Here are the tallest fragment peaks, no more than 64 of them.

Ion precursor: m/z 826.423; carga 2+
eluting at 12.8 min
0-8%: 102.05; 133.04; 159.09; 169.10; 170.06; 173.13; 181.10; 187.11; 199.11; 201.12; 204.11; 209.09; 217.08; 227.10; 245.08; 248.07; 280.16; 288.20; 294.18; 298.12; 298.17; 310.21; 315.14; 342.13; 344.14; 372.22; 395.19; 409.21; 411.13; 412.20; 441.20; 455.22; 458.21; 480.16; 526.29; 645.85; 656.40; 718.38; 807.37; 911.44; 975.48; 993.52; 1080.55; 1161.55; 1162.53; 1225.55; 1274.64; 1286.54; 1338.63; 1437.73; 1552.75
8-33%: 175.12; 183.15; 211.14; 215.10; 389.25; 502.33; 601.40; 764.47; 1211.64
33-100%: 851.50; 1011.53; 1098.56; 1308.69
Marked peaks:
| m/z | ion |
|---|---|
| 1098.56 | y9 |
| 1308.69 | y11 |
| 1011.53 | y8 |
| 851.50 | y7 |
| 1211.64 | y10 |
| 183.15 | PL-CO internal |
| 215.10 | b2 |
| 502.33 | y4 |
| 764.47 | y6 |
| 389.25 | y3 |
| 211.14 | PL internal |
| 601.40 | y5 |
| 175.12 | y1 |
| 187.11 | a2 |
| 342.13 | DEP internal |
| 298.17 | PLS internal |
| 288.20 | y2 |
| 245.08 | DE internal |
| 344.14 | b3 |
| 227.10 | EP internal |
| 1080.55 | y9-H2O |
| 441.20 | b4 |
| 280.16 | PLS-H2O internal |
| 645.85 | y11-H2O²⁺ |
| 102.05 | immonium E |
| 1552.75 | y13 |
| 173.13 | LS-CO internal |
| 1437.73 | y12 |
| 248.07 | SC(cam) internal |
| 455.22 | DEPL internal |
| 209.09 | EP-H2O internal |
| 201.12 | LS internal |
| 993.52 | y8-H2O |
| 458.21 | PLSC(cam) internal |
| 411.13 | C(cam)SY internal |
| 217.08 | DE-CO internal |
| 199.11 | EP-CO internal |
| 372.22 | y3-NH3 |
| 133.04 | immonium C(cam) |
Peptide: VDEPLSC(cam)SYVLTIR, secure
Share of listed intensity explained: 89%

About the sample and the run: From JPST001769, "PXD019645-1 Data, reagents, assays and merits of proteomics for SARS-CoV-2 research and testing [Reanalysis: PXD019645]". Protein digestion was performed with trypsin. The peptides were measured on Orbitrap Fusion Lumos.